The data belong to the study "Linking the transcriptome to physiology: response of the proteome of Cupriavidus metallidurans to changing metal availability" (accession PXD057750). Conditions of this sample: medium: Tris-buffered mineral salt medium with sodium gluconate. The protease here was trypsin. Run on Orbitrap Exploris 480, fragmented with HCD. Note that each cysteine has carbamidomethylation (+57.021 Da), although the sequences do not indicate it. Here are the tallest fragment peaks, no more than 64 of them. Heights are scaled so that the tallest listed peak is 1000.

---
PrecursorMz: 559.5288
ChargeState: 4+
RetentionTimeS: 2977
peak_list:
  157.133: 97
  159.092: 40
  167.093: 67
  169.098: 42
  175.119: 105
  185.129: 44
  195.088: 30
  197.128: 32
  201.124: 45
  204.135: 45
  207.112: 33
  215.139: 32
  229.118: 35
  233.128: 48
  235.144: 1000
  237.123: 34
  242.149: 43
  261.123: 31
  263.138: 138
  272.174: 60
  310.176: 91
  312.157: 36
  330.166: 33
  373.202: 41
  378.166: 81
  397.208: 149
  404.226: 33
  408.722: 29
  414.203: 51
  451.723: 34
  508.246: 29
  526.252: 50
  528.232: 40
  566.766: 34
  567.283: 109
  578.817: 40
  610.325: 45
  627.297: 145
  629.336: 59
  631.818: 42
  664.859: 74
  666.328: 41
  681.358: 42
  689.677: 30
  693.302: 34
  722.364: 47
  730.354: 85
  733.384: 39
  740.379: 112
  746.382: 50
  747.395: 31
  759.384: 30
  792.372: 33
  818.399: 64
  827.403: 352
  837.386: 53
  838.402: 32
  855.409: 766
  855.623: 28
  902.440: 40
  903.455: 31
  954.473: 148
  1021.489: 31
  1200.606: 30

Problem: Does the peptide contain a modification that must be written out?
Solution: None.

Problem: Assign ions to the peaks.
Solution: 175.119 = y1 | 404.226 = y4 | 567.283 = y5 | 730.354 = y6 | 827.403 = y7 | 414.203 = y7^2+ | 1021.489 = y9 | 631.818 = y11^2+ | 689.677 = y17^3+ | 169.098 = b2 | 681.358 = b6 | 566.766 = y10-NH3^2+

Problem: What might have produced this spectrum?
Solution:
1. APIRDQYELQGHPYYASAR	high
Likely interfering peptide: YVDLTESYK (2+, m/z 559.27): 263.138 = b2 | 310.176 = y2 | 378.166 = b3 | 397.208 = y3 | 526.252 = y4 | 627.297 = y5 | 740.379 = y6 | 855.409 = y7 | 954.473 = y8